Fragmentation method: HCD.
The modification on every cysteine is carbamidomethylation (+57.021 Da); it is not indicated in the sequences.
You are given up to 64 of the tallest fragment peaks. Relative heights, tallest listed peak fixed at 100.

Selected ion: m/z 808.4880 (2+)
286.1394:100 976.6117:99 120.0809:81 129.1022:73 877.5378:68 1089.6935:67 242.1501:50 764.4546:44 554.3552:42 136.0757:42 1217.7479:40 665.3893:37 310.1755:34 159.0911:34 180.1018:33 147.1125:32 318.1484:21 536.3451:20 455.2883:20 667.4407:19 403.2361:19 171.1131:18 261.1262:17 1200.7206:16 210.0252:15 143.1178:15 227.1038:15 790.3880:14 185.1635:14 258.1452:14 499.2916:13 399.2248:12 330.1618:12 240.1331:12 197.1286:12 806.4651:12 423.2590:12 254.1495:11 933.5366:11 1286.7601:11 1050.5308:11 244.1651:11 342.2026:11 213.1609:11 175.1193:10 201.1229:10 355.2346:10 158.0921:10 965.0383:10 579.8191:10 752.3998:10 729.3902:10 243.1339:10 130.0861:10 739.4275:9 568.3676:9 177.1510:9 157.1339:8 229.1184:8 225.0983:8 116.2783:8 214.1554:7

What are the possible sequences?
GDILQLVIVELIYK (99%)

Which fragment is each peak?
286.1394 = b3 | 976.6117 = y8 | 129.1022 = y1-H2O | 877.5378 = y7 | 1089.6935 = y9 | 242.1501 = internal LQ | 764.4546 = y6 | 136.0757 = immonium Y | 1217.7479 = y10 | 665.3893 = y5 | 310.1755 = y2 | 147.1125 = y1 | 536.3451 = y4 | 455.2883 = internal IVEL | 1200.7206 = y10-NH3 | 185.1635 = internal LV-CO | 258.1452 = a3 | 399.2248 = b4 | 423.2590 = y3 | 342.2026 = internal DIL | 213.1609 = internal LV | 201.1229 = internal DI-CO | 355.2346 = internal ILQ | 243.1339 = internal EL | 130.0861 = y1-NH3 | 739.4275 = b7 | 229.1184 = internal DI | 214.1554 = internal LQ-CO

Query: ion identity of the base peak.
Peak m/z 286.1394 -> b3: the first 3 residues (GDI), charge 1+.

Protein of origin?
Coatomer subunit beta (COPB1, P53618), residues 220 to 233.